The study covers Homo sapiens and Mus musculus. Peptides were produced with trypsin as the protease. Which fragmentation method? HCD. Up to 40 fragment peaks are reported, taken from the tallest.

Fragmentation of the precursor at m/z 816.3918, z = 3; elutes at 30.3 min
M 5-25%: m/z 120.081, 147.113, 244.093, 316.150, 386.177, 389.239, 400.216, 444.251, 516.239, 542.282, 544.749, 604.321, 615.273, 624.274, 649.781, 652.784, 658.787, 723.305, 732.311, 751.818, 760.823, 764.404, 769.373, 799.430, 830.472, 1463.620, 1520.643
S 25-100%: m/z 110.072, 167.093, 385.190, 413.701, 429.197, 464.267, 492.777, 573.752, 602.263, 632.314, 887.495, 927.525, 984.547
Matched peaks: 147.113 [y1 +K] | 887.495 [y7] | 444.251 [y7(2+)] | 984.547 [y8 +P] | 492.777 [y8(2+)] | 386.177 [b3 +NRD] | 632.314 [b5 +FV] | 769.373 [b6 +H] | 385.190 [b6(2+)] | 516.239 [b8(2+) +FD] | 573.752 [b9(2+) +D] | 624.274 [b10(2+) +T] | 1463.620 [b12 +SE] | 732.311 [b12(2+)] | 615.273 [b10-H2O(2+)] | 658.787 [b11-H2O(2+)] | 723.305 [b12-H2O(2+)] | 604.321 [a5] | 110.072 [imm. H] | 120.081 [imm. F]
Likeliest peptide: NRDFVHFDDTSEPPTE[Carbamidomethyl]TVRK
Probability correct: 0.20
Other possibilities: NRDFVHFD[Carbamidomethyl]DTSEPPTETVRK (prob. 0.05); NRDFVHFDD[Carbamidomethyl]TSEPPTETVRK (prob. 0.05)
Precursor neutral mass: 2446.154 Da